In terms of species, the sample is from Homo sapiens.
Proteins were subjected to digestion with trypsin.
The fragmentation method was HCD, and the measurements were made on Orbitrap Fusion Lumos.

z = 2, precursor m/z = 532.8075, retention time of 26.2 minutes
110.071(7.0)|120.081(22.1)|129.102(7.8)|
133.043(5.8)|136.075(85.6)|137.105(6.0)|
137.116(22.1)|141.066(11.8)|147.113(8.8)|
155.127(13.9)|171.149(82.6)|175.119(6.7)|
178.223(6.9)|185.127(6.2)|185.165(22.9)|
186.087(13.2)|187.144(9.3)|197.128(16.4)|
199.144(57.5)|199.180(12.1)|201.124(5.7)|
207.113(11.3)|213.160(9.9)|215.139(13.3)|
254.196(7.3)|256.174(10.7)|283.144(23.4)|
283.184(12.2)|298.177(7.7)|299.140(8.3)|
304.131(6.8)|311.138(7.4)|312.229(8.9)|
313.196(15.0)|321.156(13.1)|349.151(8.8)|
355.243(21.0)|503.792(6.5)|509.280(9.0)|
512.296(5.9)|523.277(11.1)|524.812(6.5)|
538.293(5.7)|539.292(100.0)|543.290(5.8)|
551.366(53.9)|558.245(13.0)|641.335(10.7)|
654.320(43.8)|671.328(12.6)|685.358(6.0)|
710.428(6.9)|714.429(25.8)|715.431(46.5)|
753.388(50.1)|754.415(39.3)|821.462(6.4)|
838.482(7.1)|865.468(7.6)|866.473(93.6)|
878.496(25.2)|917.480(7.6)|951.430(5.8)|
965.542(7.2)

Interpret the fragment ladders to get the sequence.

For the precursor at m/z 532.8075 in charge state 2+, the neutral mass is 1063.600 Da.

Take water plus a proton (19.018) as the start and read the y series from the C-terminus:
y1 155.127: +136.109 = K(+8.01)
y3 313.196: +158.069 = a gap that may be A + S, or G + T (this step gives no order)
y5 539.292: +226.096 = a gap that may be E + P (this step gives no order)
y6 654.320: +115.028 = D
y7 753.388: +99.068 = V
y8 866.473: +113.085 = L/I
y9 965.542: +99.069 = V
Step from the last y ion to MH+: 99.07 = V

b ladder (N-terminus first), start = proton (1.007):
b2 199.144: +198.137 = tentatively V + V
b3 312.229: +113.085 = L/I

From these steps alone: VVLVD<gap 226.096><gap 158.069>K(+8). I and L are not distinguished.

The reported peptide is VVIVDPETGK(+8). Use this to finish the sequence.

Gap 226.096 -> PE (226.095)
Gap 158.069 -> TG (158.069)
The peptide's calculated mass is 1063.600 Da.

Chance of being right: 99%
Fragment assignments:
137.116 y1-H2O
155.127 y1
171.149 a2
199.144 b2
312.229 b3
313.196 y3
539.292 y5
654.320 y6
753.388 y7
866.473 y8
965.542 y9